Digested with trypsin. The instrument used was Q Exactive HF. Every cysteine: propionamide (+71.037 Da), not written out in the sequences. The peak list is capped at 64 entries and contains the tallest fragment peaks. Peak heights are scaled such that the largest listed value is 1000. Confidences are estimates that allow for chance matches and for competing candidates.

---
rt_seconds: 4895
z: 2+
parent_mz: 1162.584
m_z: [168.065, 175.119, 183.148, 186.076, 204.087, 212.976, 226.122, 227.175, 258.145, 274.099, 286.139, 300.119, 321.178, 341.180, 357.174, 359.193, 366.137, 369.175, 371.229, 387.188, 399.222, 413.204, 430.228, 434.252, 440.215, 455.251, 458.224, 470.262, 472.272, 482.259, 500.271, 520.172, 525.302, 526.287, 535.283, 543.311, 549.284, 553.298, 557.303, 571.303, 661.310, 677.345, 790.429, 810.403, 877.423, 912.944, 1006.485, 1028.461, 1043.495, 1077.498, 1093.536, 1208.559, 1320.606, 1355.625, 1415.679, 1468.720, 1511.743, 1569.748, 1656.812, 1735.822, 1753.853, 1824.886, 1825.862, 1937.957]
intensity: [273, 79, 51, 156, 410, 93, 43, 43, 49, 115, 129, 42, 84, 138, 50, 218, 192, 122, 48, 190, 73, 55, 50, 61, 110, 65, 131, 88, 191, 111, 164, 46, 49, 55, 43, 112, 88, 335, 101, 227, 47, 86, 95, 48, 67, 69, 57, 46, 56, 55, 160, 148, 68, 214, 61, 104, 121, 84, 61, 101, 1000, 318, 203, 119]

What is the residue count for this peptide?
22 residues long.

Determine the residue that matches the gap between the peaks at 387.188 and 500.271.
The spacing comes out at 113.083. That corresponds to leucine or isoleucine (L/I), residue mass 113.084.

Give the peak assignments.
[(321.178, "y3"), (549.284, "y5"), (677.345, "y6"), (790.429, "y7"), (1006.485, "y9"), (1093.536, "y10"), (1208.559, "y11"), (1355.625, "y12"), (1468.720, "y13"), (1569.748, "y14"), (1656.812, "y15"), (1753.853, "y16"), (877.423, "y16++"), (1824.886, "y17"), (912.944, "y17++"), (1937.957, "y18"), (274.099, "b3"), (387.188, "b4"), (500.271, "b5"), (571.303, "b6"), (1735.822, "y16-H2O"), (369.175, "b4-H2O"), (482.259, "b5-H2O"), (553.298, "b6-H2O"), (359.193, "a4"), (472.272, "a5"), (543.311, "a6"), (227.175, "internal II"), (286.139, "internal N[Deamidated]GI"), (357.174, "internal LQD"), (399.222, "internal N[Deamidated]GII"), (458.224, "internal SELQ"), (470.262, "internal LQDL")]

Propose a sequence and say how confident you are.
TN[Deamidated]GIIAPSTIFDSSELQDLSSK 0.95

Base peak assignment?
m/z 1753.853 is identified as y16, representing the last 16 residues (PSTIFDSSELQDLSSK), charge 1+.

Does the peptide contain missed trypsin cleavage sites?
It has none.